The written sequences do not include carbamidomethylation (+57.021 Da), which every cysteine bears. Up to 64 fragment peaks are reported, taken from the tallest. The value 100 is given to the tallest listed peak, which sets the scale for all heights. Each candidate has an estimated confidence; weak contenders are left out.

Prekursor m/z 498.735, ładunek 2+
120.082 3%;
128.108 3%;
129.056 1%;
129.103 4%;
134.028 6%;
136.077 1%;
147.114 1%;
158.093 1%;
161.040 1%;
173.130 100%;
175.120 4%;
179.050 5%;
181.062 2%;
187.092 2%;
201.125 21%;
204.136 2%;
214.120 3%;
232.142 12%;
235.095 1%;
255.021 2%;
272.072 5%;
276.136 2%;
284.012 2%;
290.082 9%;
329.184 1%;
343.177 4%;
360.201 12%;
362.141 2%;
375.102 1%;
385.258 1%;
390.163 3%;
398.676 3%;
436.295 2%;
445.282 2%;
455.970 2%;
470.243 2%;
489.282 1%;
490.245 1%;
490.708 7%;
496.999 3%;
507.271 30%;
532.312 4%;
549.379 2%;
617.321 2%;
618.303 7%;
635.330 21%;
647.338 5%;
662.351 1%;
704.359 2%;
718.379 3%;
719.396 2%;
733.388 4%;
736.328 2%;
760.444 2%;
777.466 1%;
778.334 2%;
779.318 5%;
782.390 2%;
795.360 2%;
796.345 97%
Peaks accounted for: 175.120 y1+, 232.142 y2+, 360.201 y3+, 507.271 y4+, 796.345 y6+, 398.676 y6++, 201.125 b2+, 158.093 y1-NH3+, 343.177 y3-NH3+, 490.245 y4-NH3+, 779.318 y6-NH3+, 390.163 y6-NH3++, 173.130 a2+, 276.136 internal FQ, 290.082 internal CQ[Deamidated], 120.082 imm. F
Likeliest peptide: SICQ[Deamidated]FQGR
P(correct): 0.99
Modified residues: deamidation on Q4
Formula: C41H65N13O14S
Bond coverage: 5 of 7
Protein's organism: Homo sapiens
Precursor neutral mass: 995.455 Da

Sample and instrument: The sample was taken from Homo sapiens. The proteins were cleaved with trypsin. Fragmented using HCD.